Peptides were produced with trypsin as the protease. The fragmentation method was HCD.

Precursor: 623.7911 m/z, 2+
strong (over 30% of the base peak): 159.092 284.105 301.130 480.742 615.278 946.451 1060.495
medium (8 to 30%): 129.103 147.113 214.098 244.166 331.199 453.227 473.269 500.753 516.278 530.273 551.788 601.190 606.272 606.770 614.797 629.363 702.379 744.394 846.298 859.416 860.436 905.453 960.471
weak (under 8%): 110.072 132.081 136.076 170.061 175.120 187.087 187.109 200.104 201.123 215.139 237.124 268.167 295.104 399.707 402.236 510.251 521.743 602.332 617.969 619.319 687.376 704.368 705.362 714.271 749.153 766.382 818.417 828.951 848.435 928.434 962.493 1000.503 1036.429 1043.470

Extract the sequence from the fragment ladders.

The neutral mass is 1245.568 Da for the 2+ precursor at m/z 623.7911.

y ions in order from the C-terminus, measured from water plus a proton (19.018):
y1 147.113: +128.095 = K
y2 244.166: +97.053 = P
y3 331.199: +87.033 = S
y4 402.236: +71.037 = A
y5 516.278: +114.042 = N
y6 629.363: +113.085 = L/I
y7 744.394: +115.031 = D
y8 859.416: +115.022 = D
y9 946.451: +87.035 = S
y10 1060.495: +114.044 = N
The whole peptide (MH+) lies 186.08 above the last y ion, matching W

WNSDDLNASPK matches; calculated mass 1245.563 Da. Caveat: nothing in these steps tells L from I.

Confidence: secure, 99%
Peaks accounted for: y1-H2O at 129.103, y1 at 147.113, imm(W) at 159.092, y2 at 244.166, b2-NH3 at 284.105, b2 at 301.130, y3 at 331.199, y4 at 402.236, y5 at 516.278, y10-H2O++ at 521.743, b5-NH3 at 601.190, p-NH3++ at 615.278, y6 at 629.363, b6-NH3 at 714.271, y7 at 744.394, y8 at 859.416, y9-H2O at 928.434, y9 at 946.451, y10-NH3 at 1043.470, y10 at 1060.495